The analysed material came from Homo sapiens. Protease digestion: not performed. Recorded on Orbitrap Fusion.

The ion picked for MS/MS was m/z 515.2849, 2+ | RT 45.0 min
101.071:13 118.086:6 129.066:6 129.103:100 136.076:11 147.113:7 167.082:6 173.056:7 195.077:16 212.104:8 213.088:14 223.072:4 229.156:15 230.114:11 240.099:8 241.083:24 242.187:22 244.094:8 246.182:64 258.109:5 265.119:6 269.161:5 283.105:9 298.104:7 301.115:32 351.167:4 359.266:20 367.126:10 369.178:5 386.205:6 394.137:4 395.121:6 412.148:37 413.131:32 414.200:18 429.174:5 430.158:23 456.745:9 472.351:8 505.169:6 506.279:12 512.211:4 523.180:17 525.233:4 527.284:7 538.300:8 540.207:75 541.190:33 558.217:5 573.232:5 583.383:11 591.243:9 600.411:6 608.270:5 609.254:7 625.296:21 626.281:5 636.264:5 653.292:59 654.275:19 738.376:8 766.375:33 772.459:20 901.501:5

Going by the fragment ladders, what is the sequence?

Precursor record: m/z 515.2849 | charge 2+ | neutral mass 1028.555 Da.

y series, read from the C-terminus, beginning at water plus a proton (19.018):
y1 118.086: +99.068 = V
y2 246.182: +128.096 = K
y3 359.266: +113.084 = L/I
y4 472.351: +113.085 = L/I
y5 600.411: +128.060 = Q
y7 772.459: +172.048 = a mass that would fit D + G
y8 901.501: +129.042 = E
From the last y ion to the intact peptide (MH+): 128.06 = Q

b ions, from the N-terminus, starting at a proton (1.007):
b2 258.109: +257.102 = a mass that would fit A + W, or E + Q
b4 430.158: +172.049 = a mass that would fit D + G
b5 558.217: +128.059 = Q

What the steps support is QE[172.049 Da]QLLKV; they leave the rest open. I and L are not distinguished.

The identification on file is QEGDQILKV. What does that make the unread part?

172.049: GD, 172.048 by calculation
The peptide's calculated mass is 1028.550 Da.

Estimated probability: 0.99
Fragment assignments: a1 (101.071), y1 (118.086), GD internal (173.056), y2-NH3 (229.156), a2 (230.114), b2-H2O (240.099), b2-NH3 (241.083), LK internal (242.187), DQ internal (244.094), y2 (246.182), b2 (258.109), b3-NH3 (298.104), GDQ internal (301.115), y3 (359.266), b4-H2O (412.148), b4-NH3 (413.131), GDQI internal (414.200), b4 (430.158), b8++ (456.745), y4 (472.351), precursor-H2O++ (506.279), b5-H2O (540.207), b5-NH3 (541.190), b5 (558.217), y5-NH3 (583.383), y5 (600.411), b6-H2O (653.292), b6-NH3 (654.275), b7-H2O (766.375), y7 (772.459), y8 (901.501)